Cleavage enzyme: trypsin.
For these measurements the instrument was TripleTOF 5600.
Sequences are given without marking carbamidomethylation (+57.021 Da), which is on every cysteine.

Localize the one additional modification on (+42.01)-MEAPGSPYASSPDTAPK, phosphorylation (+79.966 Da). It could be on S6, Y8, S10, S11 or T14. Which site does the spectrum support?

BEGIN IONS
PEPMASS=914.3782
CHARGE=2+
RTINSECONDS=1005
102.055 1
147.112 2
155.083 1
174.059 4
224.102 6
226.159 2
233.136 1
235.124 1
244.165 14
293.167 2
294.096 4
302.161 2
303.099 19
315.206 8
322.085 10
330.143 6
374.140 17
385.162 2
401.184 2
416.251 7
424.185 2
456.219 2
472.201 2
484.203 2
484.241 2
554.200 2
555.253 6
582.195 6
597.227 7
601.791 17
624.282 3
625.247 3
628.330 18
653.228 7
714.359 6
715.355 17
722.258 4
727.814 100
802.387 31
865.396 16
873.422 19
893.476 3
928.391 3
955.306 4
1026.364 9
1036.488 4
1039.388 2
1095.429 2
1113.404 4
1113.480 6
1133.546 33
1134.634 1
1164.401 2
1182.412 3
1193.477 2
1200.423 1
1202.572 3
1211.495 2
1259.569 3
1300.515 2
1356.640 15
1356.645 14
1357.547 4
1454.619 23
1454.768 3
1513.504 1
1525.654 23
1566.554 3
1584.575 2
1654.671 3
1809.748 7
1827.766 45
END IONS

The site that agrees with y10 at 1036.488 and y11 at 1133.546 is S6 and not Y8. The ion evidence from y8 at 802.387, y9 at 873.422 and y11 at 1133.546 matches a modified S6 and not a modification on S10. Placement on S6 fits y8 at 802.387, y9 at 873.422 and y11 at 1133.546; placement on S11 does not. The peptide is (+42.01)-MEAPGS(+79.97)PYASSPDTAPK, with the modification on S6.

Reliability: secure, 99%
Peaks accounted for:
immonium E 102.055
y1 147.112
internal PG 155.083
b1 174.059
y2 244.165
b2 303.099
y3 315.206
b3 374.140
y4 416.251
internal PGS(+79.97)PY 582.195
b6-H3PO4 597.227
y12-H3PO4²⁺ 601.791
y6 628.330
internal PGS(+79.97)PYA 653.228
y7 715.355
y14²⁺ 727.814
y8 802.387
precursor-H3PO4²⁺ 865.396
y9 873.422
b9-H3PO4 928.391
b9 1026.364
y10 1036.488
b10 1113.404
y11 1133.546
b11-H2O 1182.412
b11 1200.423
y12-H3PO4 1202.572
y13-H3PO4 1259.569
y14-H3PO4 1356.645
y13 1357.547
y14 1454.619
y15 1525.654
b15-H2O 1566.554
b15 1584.575
y16 1654.671